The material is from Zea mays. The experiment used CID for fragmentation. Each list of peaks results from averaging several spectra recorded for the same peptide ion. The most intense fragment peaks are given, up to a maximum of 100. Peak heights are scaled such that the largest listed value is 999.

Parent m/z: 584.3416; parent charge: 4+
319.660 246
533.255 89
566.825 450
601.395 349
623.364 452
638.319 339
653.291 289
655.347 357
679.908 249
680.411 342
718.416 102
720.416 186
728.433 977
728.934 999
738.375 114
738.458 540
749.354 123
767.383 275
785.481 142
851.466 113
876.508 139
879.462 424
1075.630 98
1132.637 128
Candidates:
1. LPSGPWQLPLIGSLHHLLLSR [90%]
Calculated mass: 2333.3372 Da
Explained intensity: 78%
Order taken from the database: L1-W6, Q7-L8, S13-H15, L17-R21
Matched peaks: y10^2+ 566.825; y5 601.395; y11^2+ 623.364; b6 638.319; PSGPWQ internal 653.291; y12^2+ 679.908; y12^2+ isotope 680.411; y13^2+ 728.433; y13^2+ isotope 728.934; y6 738.458; b7-NH3 749.354; a8 851.466; b8 879.462; y9 1075.630; y10 1132.637